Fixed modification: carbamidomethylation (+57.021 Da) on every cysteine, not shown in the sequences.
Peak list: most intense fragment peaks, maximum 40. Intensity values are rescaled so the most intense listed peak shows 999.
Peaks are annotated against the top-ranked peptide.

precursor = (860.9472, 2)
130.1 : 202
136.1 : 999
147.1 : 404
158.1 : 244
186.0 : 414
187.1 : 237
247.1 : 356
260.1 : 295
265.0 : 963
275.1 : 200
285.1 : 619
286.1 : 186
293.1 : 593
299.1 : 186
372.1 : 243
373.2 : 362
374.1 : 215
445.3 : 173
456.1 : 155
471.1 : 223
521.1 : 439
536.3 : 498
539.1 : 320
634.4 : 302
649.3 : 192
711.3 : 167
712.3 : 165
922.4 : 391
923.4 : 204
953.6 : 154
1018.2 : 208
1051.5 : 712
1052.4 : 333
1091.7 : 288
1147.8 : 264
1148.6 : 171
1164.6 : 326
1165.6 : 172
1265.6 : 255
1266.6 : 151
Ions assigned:
y1 +K 147.1
y2 +L 260.1
y3 +L 373.2
y4 +Y 536.3
y5 +L 649.3
y7 +CL 922.4
y8 +E 1051.5
y9 +L 1164.6
y10 +T 1265.6
b2 +EY 293.1
b3 +Y 456.1
b2-H2O 275.1
b4-H2O 539.1
a2 265.0
immonium Y 136.1
y7 13C 923.4
y8 13C 1052.4
y9 13C 1165.6
y10 13C 1266.6
Match: EYYTLECLLYLLK
Estimated confidence: 99%
Alternatives: -
Monoisotopic mass: 1719.8793 Da
Share of listed intensity explained: 58%
Backbone bonds with an ion: 10 of 12
Taxon: Drosophila melanogaster
Precursor neutral mass: 1719.880 Da
Order not shown by the fragments: E1-Y2, C7-L8

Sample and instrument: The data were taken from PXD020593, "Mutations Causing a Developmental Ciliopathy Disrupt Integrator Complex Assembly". Organisms in this study: Drosophila melanogaster and Homo sapiens. Sample details: strain: S2. The proteins underwent trypsin digestion. Spectra from Orbitrap Fusion. Expect fragment mass errors of up to 0.5 m/z.